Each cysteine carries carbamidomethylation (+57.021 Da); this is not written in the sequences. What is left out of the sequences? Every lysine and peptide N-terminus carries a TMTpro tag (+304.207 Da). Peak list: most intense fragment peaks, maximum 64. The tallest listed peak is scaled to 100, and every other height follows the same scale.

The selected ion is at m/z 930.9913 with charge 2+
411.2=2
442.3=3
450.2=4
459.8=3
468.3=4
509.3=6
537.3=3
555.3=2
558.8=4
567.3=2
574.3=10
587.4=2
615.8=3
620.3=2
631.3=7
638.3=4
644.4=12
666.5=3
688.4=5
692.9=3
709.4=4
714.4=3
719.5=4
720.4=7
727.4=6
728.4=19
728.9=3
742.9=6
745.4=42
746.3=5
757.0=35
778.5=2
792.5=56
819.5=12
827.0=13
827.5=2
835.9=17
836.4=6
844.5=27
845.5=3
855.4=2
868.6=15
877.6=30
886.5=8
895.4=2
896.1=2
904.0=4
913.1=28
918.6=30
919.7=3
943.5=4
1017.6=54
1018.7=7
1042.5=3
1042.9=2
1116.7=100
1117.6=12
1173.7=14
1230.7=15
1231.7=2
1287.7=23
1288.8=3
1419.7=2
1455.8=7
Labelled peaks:
m/z 574.3: y7
m/z 631.3: y8
m/z 688.4: y9
m/z 745.4: y10
m/z 844.5: y11
m/z 943.5: y12
m/z 1419.7: y16
m/z 442.3: b1
m/z 720.4: b3
m/z 819.5: b4
m/z 918.6: b5
m/z 1017.6: b6
m/z 1116.7: b7
m/z 1173.7: b8
m/z 1230.7: b9
m/z 1287.7: b10
m/z 644.4: b10++
m/z 1455.8: b12
m/z 728.4: b12++
m/z 757.0: b13++
m/z 792.5: b14++
m/z 835.9: b15++
m/z 727.4: y10-H2O
m/z 587.4: b2-H2O
m/z 827.0: b15-H2O++
m/z 746.3: y10 isotope
m/z 845.5: y11 isotope
m/z 919.7: b5 isotope
m/z 1018.7: b6 isotope
m/z 1117.6: b7 isotope
m/z 1231.7: b9 isotope
m/z 1288.8: b10 isotope
Rank 1: HYDVVVVGGGPAGASTA [0.99]
Mods: only the fixed ones
Mass error: -1.2 ppm
Intensity explained: 76%
Measured neutral mass: 1859.968 Da
Termini: one end was not made by the enzyme

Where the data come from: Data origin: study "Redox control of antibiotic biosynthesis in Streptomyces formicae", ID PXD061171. The sample was sourced from Streptomyces formicae. Sample details: material: whole-cell biomass; medium: SFM agar; time: 5 days growth. Proteins were cut into peptides with trypsin. Instrument: Orbitrap Eclipse; fragmentation: CID. The fragment scans are low resolution (about ±0.5 m/z).